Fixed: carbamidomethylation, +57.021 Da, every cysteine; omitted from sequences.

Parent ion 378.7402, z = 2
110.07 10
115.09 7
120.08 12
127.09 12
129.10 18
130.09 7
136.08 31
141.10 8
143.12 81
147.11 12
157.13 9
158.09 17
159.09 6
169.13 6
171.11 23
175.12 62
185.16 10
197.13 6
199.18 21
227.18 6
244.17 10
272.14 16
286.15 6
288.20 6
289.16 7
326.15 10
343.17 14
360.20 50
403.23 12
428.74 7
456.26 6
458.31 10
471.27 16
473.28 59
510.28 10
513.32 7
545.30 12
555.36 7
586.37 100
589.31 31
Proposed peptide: AVLLANR
Certainty: 0.95
Modified residues: none; Molecular formula: C33H61N11O9; Calculated mass: 755.4654 Da; Mass error: +0.6 ppm; Share of listed intensity explained: 61%; Bond coverage: 5 of 6; Source protein: Medium/long-chain-fatty-acid--[acyl-carrier-protein] ligase FadD10 (fadD10, P9WQ55); Position in protein: 186-192; Species: Mycobacterium tuberculosis
Matched peaks: a2 143.12, y1-NH3 158.09, b2 171.11, y1 175.12, internal LL-CO 199.18, internal LL 227.18, y2-NH3 272.14, y2 289.16, y3-NH3 343.17, y3 360.20, y4-NH3 456.26, y4 473.28, y5 586.37

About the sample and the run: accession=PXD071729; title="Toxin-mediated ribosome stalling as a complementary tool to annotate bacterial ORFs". The sample originates from Mycobacterium tuberculosis H37Rv. The peptides come from proteins digested with trypsin. Mass spectrometer used: Orbitrap Eclipse.